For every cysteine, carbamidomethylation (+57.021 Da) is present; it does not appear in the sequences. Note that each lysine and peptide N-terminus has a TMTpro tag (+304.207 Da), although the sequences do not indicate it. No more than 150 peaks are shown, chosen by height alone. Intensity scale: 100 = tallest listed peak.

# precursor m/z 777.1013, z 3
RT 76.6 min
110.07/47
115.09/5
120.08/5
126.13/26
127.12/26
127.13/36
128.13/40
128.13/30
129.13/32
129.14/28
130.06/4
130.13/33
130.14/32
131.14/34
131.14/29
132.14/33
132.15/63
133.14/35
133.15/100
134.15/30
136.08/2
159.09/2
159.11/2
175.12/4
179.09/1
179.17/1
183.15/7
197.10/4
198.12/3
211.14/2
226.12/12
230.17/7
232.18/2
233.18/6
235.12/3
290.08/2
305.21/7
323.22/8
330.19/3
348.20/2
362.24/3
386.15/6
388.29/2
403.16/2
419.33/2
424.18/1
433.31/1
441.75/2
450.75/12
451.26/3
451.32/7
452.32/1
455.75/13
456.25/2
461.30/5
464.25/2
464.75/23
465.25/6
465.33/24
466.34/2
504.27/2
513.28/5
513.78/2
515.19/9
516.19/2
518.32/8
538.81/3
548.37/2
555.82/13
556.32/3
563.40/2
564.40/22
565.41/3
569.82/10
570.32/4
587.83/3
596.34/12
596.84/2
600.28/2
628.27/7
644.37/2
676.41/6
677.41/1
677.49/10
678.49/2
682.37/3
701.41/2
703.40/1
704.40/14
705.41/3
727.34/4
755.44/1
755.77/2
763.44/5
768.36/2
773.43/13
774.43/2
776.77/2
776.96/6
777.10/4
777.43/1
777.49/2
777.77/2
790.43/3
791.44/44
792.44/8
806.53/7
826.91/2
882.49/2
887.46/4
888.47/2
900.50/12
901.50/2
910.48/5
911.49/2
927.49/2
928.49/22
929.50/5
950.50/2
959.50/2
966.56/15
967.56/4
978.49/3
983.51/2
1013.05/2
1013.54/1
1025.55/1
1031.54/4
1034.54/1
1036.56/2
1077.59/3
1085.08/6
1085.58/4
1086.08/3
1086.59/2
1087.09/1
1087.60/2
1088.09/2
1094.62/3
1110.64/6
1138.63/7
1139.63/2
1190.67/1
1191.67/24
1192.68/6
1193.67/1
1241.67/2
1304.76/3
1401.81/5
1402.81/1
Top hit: no confident match
Measured neutral mass: 2328.282 Da

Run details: The material is from Homo sapiens. The protein sample was treated with trypsin for digestion. The measurements used Orbitrap Exploris 480 as the mass spectrometer and HCD for fragmentation.